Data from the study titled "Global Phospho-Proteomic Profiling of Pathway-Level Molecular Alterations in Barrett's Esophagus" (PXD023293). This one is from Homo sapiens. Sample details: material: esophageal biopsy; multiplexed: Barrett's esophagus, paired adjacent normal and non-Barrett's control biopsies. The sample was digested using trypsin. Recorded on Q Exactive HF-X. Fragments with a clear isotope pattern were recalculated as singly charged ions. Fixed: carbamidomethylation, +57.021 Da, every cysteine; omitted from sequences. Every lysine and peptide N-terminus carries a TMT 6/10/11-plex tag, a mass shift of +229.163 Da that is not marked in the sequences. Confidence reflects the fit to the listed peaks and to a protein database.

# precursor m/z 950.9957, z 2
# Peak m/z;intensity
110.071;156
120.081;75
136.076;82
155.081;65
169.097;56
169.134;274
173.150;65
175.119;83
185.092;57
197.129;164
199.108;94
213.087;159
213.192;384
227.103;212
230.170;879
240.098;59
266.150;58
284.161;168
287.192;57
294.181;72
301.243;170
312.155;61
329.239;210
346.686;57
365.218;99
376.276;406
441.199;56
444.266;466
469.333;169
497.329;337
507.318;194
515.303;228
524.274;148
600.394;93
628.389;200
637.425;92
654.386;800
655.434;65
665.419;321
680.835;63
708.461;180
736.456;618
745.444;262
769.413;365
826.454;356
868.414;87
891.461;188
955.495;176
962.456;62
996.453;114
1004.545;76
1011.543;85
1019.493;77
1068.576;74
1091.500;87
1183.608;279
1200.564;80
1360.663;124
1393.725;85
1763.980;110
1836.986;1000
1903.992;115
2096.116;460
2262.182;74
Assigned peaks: 376.276 is y1 +K; 507.318 is y2 +M; 654.386 is y3 +F; 769.413 is y4 +N[Deamidated]; 1011.543 is y6 +EI; 329.239 is b1 +V; 444.266 is b2 +D; 515.303 is b3 +A; 628.389 is b4 +L; 1019.493 is b7 +M[Oxidation]DE; 1393.725 is y10-CH4SO; 826.454 is b6-CH4SO; 955.495 is b7-CH4SO; 1068.576 is b8-CH4SO; 1183.608 is b9-CH4SO; 301.243 is a1; 600.394 is a4; 120.081 is Imm-F; 230.170 is intact tag
Peptide: VDALM[Oxidation]DEIN[Deamidated]FMK (almost certain, 99%)
PTMs: oxidation on M5 and deamidation on N9 | Calculated mass: 1899.9728 Da | Precursor mass error: +2.1 ppm | Bond coverage: 10 of 11 | Source protein: Keratin, type II cytoskeletal 5 (KRT5, P13647) | Location: 293-304 | Organism: Homo sapiens | Measured neutral mass: 1899.977 Da